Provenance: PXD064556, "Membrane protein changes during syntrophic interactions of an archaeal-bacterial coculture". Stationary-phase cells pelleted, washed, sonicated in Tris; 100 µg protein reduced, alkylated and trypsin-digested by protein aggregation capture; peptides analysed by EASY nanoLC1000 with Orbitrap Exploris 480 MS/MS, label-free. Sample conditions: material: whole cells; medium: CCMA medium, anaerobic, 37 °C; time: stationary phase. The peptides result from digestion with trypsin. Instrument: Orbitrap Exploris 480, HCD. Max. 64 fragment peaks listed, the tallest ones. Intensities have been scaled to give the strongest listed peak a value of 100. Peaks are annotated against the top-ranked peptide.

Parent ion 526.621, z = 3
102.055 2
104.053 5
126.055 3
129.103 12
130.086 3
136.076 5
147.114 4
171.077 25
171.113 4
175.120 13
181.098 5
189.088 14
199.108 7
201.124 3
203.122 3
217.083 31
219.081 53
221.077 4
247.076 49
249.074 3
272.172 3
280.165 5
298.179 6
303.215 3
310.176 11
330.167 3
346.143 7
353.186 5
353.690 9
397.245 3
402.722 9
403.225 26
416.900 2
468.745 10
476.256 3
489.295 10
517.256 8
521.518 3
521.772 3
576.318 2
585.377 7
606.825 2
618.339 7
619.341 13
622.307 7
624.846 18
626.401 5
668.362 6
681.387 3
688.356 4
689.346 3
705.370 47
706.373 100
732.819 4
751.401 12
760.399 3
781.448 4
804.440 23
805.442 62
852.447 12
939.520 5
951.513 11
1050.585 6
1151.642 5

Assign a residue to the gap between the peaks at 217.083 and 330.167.
That is a gap of 113.084, so it matches leucine or isoleucine (L/I) (residue mass 113.084).

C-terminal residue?
Lysine (K)

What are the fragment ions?
b2 217.083 | y11^2 624.846 | a2 189.088 | y6 751.401 | y1-18 129.103 | y7 852.447 | y8 951.513 | y2 310.176 | y9 1050.585 | y10 1151.642 | Y immonium 136.076 | y1 147.114 | y12^2 681.387 | y1-17 130.086 | y8^2 476.256 | b3 330.167 | y11^3 416.900 | E immonium 102.055 | y10^2 576.318

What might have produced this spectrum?
SEIPTVVTPTKDYK (very strong, 99%)
Likely also present: DMVSEWKR, 2+, precursor 525.76. Ions: y1 175.120 | b2 247.076 | y2 303.215 | b3 346.143 | y3 489.295 | y4 618.339 | y5 705.370 | y6 804.440